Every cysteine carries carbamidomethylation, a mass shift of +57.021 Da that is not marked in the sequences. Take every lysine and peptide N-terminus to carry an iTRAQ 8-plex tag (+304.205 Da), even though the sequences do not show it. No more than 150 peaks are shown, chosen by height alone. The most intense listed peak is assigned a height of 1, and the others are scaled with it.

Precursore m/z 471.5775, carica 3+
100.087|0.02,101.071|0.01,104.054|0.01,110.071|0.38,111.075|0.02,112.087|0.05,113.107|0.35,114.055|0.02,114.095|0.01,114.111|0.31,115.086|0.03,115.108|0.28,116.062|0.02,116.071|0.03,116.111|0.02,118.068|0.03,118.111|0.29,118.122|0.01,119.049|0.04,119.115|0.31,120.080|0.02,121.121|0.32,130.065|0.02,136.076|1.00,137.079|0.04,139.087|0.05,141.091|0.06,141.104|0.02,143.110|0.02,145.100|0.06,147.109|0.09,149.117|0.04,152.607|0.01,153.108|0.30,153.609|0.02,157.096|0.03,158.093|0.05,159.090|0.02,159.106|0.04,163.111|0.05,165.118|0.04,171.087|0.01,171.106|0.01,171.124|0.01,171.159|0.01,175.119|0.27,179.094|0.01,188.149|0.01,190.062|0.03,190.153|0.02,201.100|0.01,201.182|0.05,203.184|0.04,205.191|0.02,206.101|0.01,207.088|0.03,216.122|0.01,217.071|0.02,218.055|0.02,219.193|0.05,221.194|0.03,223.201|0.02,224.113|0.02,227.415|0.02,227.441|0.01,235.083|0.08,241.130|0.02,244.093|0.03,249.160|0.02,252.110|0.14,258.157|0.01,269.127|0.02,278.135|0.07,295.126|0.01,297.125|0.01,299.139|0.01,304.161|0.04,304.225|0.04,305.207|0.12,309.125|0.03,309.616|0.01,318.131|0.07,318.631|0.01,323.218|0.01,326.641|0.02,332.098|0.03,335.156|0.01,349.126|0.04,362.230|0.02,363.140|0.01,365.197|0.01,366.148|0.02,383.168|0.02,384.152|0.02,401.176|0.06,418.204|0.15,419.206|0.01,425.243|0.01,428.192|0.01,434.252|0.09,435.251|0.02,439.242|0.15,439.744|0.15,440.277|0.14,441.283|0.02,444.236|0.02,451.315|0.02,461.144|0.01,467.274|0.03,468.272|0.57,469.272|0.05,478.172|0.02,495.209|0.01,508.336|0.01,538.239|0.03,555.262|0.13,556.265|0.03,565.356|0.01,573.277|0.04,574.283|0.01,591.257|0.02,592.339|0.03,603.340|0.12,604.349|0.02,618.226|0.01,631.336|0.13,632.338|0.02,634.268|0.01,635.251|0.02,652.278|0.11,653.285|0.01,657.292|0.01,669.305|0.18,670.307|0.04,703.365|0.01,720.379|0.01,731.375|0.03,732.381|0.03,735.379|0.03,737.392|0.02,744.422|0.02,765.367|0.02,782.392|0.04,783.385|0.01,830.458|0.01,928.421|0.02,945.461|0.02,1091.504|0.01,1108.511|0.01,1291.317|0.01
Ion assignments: y1 +R (175.119), y2 +E (304.161), y3 +N (418.204), y4 +H (555.262), y4++ (278.135), y5 +N (669.305), y5++ (335.156), y6 +I (782.392), y7 +Y (945.461), b1 +Y (468.272), b2 +Y (631.336), b3 +I (744.422), y1-NH3 (158.093), y3-NH3 (401.176), y4-NH3 (538.239), y4-H2O++ (269.127), y5-NH3 (652.278), y5-NH3++ (326.641), y6-NH3 (765.367), y7-NH3 (928.421), a1 (440.277), a2 (603.340), internal NH-CO (224.113), internal NE (244.093), internal NH (252.110), imm H (110.071), imm R-NH3 (112.087), imm Y (136.076), reporter (113.107), reporter (114.111), reporter (115.108), reporter (116.111), reporter (118.111), reporter (118.122), reporter (119.115), reporter (121.121), imm H 13C (111.075), imm Y 13C (137.079), y3 13C (419.206), a1 13C (441.283), b1 13C (469.272), y4 13C (556.265), a2 13C (604.349), b2 13C (632.338), y5-NH3 13C (653.285), y5 13C (670.307)
Ranking:
#1 YYINHNER: 99%
Chemical formula: C56[13C]7H93N18[15N]O18; Monoisotopic mass: 1411.7151 Da; Mass error: -3.1 ppm; Matched intensity: 66%; Bonds covered: 7 of 7; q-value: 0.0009; Species: Capra hircus

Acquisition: Taxon: Capra hircus. Conditions of this sample: strain: Anhui white goat; material: ovary; itraq mix: prepubertal and pubertal ovaries. Proteolytic enzyme: trypsin. Note that the instrument was Q Exactive HF.